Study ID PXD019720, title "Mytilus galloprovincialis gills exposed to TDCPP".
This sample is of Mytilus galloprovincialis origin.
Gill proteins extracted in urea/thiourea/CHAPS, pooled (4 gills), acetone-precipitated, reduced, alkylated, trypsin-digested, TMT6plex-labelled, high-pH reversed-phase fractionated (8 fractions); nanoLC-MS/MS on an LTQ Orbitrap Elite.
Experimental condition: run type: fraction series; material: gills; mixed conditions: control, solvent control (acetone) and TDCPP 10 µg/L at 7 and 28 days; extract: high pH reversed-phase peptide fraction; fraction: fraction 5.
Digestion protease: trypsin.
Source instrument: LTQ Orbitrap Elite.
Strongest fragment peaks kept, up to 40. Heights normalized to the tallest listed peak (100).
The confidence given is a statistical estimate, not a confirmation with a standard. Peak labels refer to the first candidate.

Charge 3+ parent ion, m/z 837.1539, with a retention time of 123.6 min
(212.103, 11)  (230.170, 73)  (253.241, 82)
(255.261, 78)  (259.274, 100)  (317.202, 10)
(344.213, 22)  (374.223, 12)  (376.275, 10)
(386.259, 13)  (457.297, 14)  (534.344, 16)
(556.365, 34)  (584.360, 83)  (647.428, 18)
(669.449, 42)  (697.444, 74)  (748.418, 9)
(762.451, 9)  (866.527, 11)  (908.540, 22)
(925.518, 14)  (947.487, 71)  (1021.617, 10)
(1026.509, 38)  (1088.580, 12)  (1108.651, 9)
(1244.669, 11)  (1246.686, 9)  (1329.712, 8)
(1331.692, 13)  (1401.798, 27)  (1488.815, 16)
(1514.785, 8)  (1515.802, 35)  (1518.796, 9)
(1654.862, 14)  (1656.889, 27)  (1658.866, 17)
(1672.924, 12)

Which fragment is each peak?
376.28: y1
947.49: y6
1401.80: y8
317.20: b1
374.22: b2
584.36: b4
697.44: b5
908.54: b7
1021.62: b8
1108.65: b9
556.37: a4
669.45: a5
866.53: PNISPK[TMT6plex] internal
230.17: intact tag

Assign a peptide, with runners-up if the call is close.
[TMT6plex]-SGPLIPNISPK[TMT6plex]PEEESK[TMT6plex]
Conf.: 99%
Close rivals: none found